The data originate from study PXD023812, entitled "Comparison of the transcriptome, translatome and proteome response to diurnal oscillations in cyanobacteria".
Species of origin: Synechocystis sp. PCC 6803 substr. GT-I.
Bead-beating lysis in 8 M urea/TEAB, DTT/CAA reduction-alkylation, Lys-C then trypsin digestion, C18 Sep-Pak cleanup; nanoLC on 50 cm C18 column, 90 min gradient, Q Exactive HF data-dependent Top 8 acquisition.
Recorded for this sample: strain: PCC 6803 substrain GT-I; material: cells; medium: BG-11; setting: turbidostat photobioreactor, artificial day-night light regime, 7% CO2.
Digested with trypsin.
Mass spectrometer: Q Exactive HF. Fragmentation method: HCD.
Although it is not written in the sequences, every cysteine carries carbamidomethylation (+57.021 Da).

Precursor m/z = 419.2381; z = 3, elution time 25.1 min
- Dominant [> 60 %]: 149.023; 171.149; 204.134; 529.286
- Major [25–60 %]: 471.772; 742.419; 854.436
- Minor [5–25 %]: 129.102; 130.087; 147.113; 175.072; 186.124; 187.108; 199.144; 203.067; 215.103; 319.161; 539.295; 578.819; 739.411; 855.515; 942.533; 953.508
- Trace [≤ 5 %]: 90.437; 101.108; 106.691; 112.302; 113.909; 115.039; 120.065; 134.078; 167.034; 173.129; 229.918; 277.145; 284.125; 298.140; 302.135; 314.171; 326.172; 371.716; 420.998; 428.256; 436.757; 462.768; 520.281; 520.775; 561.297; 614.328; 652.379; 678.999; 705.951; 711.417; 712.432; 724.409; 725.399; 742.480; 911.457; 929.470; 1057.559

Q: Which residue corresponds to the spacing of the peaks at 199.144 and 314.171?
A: The distance between the peaks is 115.027, which fits the residue mass of aspartate (D), 115.027.

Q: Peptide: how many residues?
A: 12 residues in total.

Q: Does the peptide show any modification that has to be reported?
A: The answer is no.

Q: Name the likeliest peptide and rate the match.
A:
  VVDSLGRPIDGK (prob. 99%)

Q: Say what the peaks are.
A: 147.113: y1 +K; 204.134: y2 +G; 319.161: y3 +D; 742.419: y7; 371.716: y7^2; 428.256: y8^2 +L; 942.533: y9 +S; 471.772: y9^2; 1057.559: y10 +D; 529.286: y10^2; 578.819: y11^2 +V; 199.144: b2 +VV; 314.171: b3 +D; 129.102: y1-H2O; 130.087: y1-NH3; 186.124: y2-H2O; 187.108: y2-NH3; 302.135: y3-NH3; 724.409: y7-H2O; 725.399: y7-NH3; 462.768: y9-H2O^2; 520.281: y10-H2O^2; 520.775: y10-NH3^2; 171.149: a2; 175.072: DS-CO internal; 203.067: DS internal; 215.103: VD internal; 326.172: PID internal; 101.108: imm(K)

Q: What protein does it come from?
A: ATP synthase subunit alpha (atpA, P27179), residues 108 to 119.

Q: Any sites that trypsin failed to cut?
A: There are none.

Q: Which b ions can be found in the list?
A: b2 and b3.

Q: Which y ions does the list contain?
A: y1, y2, y3, y7, y8, y9, y10 and y11.